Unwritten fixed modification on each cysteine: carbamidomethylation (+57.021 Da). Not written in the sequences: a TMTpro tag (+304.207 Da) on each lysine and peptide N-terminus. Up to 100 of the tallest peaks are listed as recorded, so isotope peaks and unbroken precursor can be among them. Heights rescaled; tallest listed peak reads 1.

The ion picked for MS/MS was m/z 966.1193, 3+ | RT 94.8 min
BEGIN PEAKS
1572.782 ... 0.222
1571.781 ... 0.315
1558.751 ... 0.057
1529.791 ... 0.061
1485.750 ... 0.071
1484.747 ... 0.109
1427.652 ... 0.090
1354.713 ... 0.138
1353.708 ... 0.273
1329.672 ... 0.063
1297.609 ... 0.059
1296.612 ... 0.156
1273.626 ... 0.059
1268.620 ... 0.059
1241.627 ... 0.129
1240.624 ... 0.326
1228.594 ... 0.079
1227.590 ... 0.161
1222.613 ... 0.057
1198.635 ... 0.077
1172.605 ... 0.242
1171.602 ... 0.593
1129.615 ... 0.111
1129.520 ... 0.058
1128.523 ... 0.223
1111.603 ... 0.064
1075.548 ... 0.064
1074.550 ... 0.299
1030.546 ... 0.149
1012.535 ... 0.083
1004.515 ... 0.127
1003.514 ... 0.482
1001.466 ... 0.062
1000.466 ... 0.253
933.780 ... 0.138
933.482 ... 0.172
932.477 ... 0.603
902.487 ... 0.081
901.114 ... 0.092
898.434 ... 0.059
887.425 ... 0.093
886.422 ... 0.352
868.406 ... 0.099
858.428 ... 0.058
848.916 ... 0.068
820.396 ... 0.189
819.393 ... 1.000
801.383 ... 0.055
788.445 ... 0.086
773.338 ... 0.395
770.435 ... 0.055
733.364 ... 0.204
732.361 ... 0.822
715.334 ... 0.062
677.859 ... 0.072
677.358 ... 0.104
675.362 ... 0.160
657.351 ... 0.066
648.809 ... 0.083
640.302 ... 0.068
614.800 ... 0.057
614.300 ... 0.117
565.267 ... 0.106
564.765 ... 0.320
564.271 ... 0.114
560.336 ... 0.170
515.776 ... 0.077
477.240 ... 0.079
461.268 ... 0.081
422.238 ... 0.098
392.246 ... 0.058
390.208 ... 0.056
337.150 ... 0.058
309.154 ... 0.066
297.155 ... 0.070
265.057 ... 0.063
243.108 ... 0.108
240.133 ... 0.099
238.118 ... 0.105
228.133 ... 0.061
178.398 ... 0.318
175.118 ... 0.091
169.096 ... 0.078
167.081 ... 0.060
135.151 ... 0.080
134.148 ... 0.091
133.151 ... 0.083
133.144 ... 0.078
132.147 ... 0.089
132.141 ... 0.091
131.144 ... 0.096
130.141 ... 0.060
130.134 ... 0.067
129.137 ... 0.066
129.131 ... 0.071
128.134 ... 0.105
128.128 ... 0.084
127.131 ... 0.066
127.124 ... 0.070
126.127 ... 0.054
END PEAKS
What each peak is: y8 (819.393), y7 (732.361), y9 (932.477), y12 (1171.602), y10 (1003.514), b4 (773.338), b5 (886.422), y13-H3PO4 (1240.624), y16-H3PO4 (1571.781), y11 (1074.550), y14-H3PO4 (1353.708), b6 (1000.466), y12 iso1 (1172.605), b7 (1128.523), y16-H3PO4 iso1 (1572.782), y7 iso1 (733.364), y8 iso1 (820.396), y9 iso1 (933.482), b3-H3PO4 (560.336), b8 (1227.590), b4-H3PO4 (675.362), b9-H2O (1296.612), b7-H3PO4 (1030.546), y14-H3PO4 iso1 (1354.713), y13-H3PO4 iso1 (1241.627), y10 iso1 (1004.515), y5 (564.271), b8-H3PO4 (1129.615), y15-H3PO4 (1484.747), internal NQ (243.108), tag reporter (128.134), y14-H3PO4(2+) (677.358), internal PAA (240.133), b5-H2O (868.406), tag reporter (131.144), b5 iso1 (887.425), tag reporter (132.141), y1 (175.118), tag reporter (134.148), b10-H2O (1427.652), tag reporter (132.147), b5-H3PO4 (788.445), tag reporter (128.128), tag reporter (133.151), b2-H3PO4 (461.268), b6-H3PO4 (902.487), tag reporter (135.151), y4 (477.240), b8 iso1 (1228.594), tag reporter (133.144), internal PA (169.096), y14-H3PO4(2+) iso1 (677.859), tag reporter (129.131), y15-H3PO4 iso1 (1485.750), tag reporter (127.124), b3-H2O (640.302), tag reporter (130.134), tag reporter (127.131), y6-H2O(2+) (309.154), tag reporter (129.137), y11 iso1 (1075.548), internal S[Phospho]P (265.057), b6 iso1 (1001.466), y7-NH3 (715.334), internal LN (228.133), tag reporter (130.141), b9-H2O iso1 (1297.609), a5 (858.428), b1 (392.246), b7 iso1 (1129.520), b11 (1558.751), y3 (390.208), y8-H2O (801.383), tag reporter (126.127)
Ranked matches:
1) SS[Phospho]VDLNQVSMLS[Phospho]PAALSPASSSQR (0.90)
2) S[Phospho]SVDLNQVSMLS[Phospho]PAALSPASSSQR (0.10)
The site of the modification is ambiguous.
Mods: phosphorylation on S2 and phosphorylation on S12 | Molecular formula: C108[13C]7H197N31[15N]2O47P2S | Theoretical neutral mass: 2895.3411 Da | Bond coverage: 17 of 23 | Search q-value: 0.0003 | Organism: Homo sapiens | Precursor neutral mass: 2895.336 Da | Order not fixed by the main ion series: S2-D4, S9-L11, P18-A19, S22-Q23

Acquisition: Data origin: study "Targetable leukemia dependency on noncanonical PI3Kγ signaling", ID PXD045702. Organism(s): Homo sapiens. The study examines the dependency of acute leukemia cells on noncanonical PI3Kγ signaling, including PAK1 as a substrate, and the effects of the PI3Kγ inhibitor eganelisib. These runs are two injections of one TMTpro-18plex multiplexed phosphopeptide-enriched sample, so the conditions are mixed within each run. The sample: extract: phosphopeptide enrichment (Fe-NTA). Protease for the digest: trypsin. Tandem mass spectra were obtained on Orbitrap Fusion Lumos by means of HCD fragmentation.